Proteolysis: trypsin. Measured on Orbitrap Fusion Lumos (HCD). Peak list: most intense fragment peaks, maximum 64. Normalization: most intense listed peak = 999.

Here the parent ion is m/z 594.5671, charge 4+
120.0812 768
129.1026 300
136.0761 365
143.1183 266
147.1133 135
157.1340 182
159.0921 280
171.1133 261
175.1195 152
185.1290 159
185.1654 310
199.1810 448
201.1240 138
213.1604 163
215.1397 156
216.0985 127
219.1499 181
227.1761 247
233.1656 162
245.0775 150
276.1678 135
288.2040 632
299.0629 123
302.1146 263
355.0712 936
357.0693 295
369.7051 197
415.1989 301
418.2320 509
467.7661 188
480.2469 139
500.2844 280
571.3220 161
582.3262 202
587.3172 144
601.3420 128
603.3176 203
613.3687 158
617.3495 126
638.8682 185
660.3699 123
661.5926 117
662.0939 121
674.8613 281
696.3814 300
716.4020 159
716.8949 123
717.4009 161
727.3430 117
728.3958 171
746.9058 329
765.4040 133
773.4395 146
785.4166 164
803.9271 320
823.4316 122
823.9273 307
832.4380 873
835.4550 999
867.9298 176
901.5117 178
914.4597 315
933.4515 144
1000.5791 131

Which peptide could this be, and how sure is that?
KNNLTVDEIDWLVPHQANLR (confidence 0.99)

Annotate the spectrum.
159.09 imm. W | 175.12 y1 | 288.20 y2 | 369.71 y6^2 | 415.20 int(IDW) | 418.23 y7^2 | 467.77 y8^2 | 571.32 b5 | 601.34 y5 | 617.35 y10^2 | 674.86 y11^2 | 785.42 b7 | 835.46 y7 | 914.46 b8

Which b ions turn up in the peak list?
b5, b7 and b8.

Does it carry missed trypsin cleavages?
1 altogether: after K1.

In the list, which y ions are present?
y1, y2, y5, y6, y7, y8, y10 and y11.